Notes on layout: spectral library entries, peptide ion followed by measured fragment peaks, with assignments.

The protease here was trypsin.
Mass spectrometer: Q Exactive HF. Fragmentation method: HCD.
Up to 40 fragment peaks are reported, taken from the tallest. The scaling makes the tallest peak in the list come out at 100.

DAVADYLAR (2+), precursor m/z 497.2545
101.071: 10 / 102.055: 6 / 104.053: 11 / 110.071: 7 / 120.081: 11
129.102: 24 / 130.086: 8 / 136.076: 32 [immonium Y] / 141.066: 7 / 143.118: 12 [internal AV-CO]
147.113: 14 / 157.133: 5 / 159.076: 52 [a2] / 171.112: 8 [internal AV] / 175.119: 21 [y1]
187.071: 58 [b2] / 187.144: 24 / 215.139: 6 / 237.123: 69 / 241.117: 6
260.196: 9 / 265.117: 8 / 274.118: 6 / 286.140: 21 [b3] / 333.188: 8
350.133: 6 [internal ADY] / 359.239: 7 [y3] / 446.272: 12 / 473.225: 7 / 518.285: 6
522.303: 42 [y4] / 616.340: 7 / 631.360: 8 / 632.351: 10 / 637.328: 34 [y5]
708.366: 100 [y6] / 732.415: 23 / 761.388: 9 / 807.438: 22 [y7] / 862.443: 11
Reliability: high, 99%

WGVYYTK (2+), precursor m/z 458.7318
110.071: 6 / 120.081: 16 / 129.102: 42 [y1-H2O] / 130.065: 16 / 130.086: 16 [y1-NH3]
132.081: 30 / 133.086: 12 / 136.076: 44 [immonium Y] / 147.112: 26 [y1] / 149.045: 25
157.133: 12 / 159.091: 75 [immonium W] / 167.055: 17 / 170.060: 100 / 175.119: 17
201.123: 9 / 221.084: 20 / 225.043: 31 / 227.081: 16 / 230.149: 7 [y2-H2O]
239.094: 21 / 244.108: 10 [b2] / 248.161: 27 [y2] / 281.051: 7 / 295.104: 9
298.155: 6 / 299.062: 26 / 320.161: 14 [internal GVY] / 326.150: 9 / 360.199: 11
411.222: 18 [y3] / 436.220: 7 / 450.218: 20 [p-NH3++] / 489.215: 8 / 491.239: 16
562.273: 10 / 574.287: 22 [y4] / 673.354: 6 [y5] / 730.375: 45 [y6] / 732.406: 8
Reliability: high, 99%

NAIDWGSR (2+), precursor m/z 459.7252
113.071: 13 / 120.081: 22 / 129.102: 37 / 136.076: 51 / 141.066: 25
147.113: 24 / 149.045: 73 / 157.133: 20 / 158.092: 96 [a2] / 159.092: 17 [immonium W]
167.055: 47 / 169.134: 49 / 175.119: 52 [y1] / 186.087: 52 [b2] / 187.144: 13
197.129: 27 / 201.123: 12 / 221.084: 67 / 225.043: 85 / 227.021: 12
239.095: 63 / 281.052: 18 / 295.104: 28 / 299.062: 64 / 299.172: 17 [b3]
319.172: 24 [y3] / 338.181: 20 / 369.120: 14 / 409.221: 14 / 410.220: 39
418.242: 15 / 505.252: 100 [y4] / 508.287: 17 / 620.278: 88 [y5] / 623.312: 45
722.379: 32 / 733.360: 52 [y6] / 808.402: 14 / 814.382: 15 / 819.439: 18
Reliability: high, 99%

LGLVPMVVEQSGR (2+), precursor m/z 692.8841
120.081: 27 / 129.102: 15 / 133.086: 5 / 136.076: 7 / 141.091: 5
147.112: 10 / 159.091: 6 / 171.113: 13 [b2] / 173.129: 6 / 175.119: 7 [y1]
185.165: 8 / 201.106: 8 [internal PM-CO] / 204.087: 6 / 219.149: 8 / 229.098: 10 [internal PM]
239.175: 10 / 244.129: 7 / 247.144: 8 / 261.156: 8 / 270.181: 6 [internal GLV]
272.124: 20 / 284.197: 57 [b3] / 328.169: 8 [internal VPM] / 355.270: 13 [a4] / 383.265: 5 [b4]
419.192: 8 / 447.227: 6 [y4] / 501.757: 12 [y9++] / 504.243: 7 / 603.308: 8
637.826: 9 / 675.343: 12 [y6] / 718.334: 7 / 774.413: 14 [y7] / 777.383: 6
792.419: 8 / 865.408: 12 / 905.442: 8 [y8] / 964.470: 7 / 1002.504: 100 [y9]
Reliability: high, 99%